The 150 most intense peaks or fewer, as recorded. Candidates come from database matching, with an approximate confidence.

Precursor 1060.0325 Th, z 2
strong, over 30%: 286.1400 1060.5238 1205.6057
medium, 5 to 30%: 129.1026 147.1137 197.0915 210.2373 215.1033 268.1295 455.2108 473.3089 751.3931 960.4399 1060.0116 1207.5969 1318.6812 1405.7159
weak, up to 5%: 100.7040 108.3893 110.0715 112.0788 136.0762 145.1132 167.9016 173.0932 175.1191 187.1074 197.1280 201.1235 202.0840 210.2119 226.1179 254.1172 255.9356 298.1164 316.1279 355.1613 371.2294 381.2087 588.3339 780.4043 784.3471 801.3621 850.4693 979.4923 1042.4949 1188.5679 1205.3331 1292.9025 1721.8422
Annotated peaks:
y1 +K 147.1137
y4 +NLV 473.3089
y5 +D 588.3339
y6 +Y 751.3931
y7 +V 850.4693
y8 +E 979.4923
y10 +PE 1205.6057
y11 +I 1318.6812
y12 +S 1405.7159
b2 +E(me)A 215.1033
b3 +A 286.1400
b8 801.3621
y1-H2O 129.1026
y10-NH3 1188.5679
b2-H2O 197.0915
b3-H2O 268.1295
b4-H2O 381.2087
b8-NH3 784.3471
a2 187.1074
internal-LS 201.1235
internal-SN 202.0840
internal-PEEV 455.2108
immonium Y 136.0762
Likeliest peptide: E(me)AALSNNSIPEEVYDNLVK
How sure: 0.90
Theoretical neutral mass: 2118.0481 Da
Mass error: +1.1 ppm
Cleavages seen: 11 of 18
Measured neutral mass: 2118.050 Da

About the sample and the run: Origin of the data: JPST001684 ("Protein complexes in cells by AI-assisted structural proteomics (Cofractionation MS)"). Species of origin: Bacillus subtilis subsp. subtilis str. 168. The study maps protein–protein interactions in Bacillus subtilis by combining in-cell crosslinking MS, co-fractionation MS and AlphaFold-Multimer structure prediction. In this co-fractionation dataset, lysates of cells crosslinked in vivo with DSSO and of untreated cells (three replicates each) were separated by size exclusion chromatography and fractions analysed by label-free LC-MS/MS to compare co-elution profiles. The sample: strain: 168. The protease here was trypsin. The data come from Q Exactive.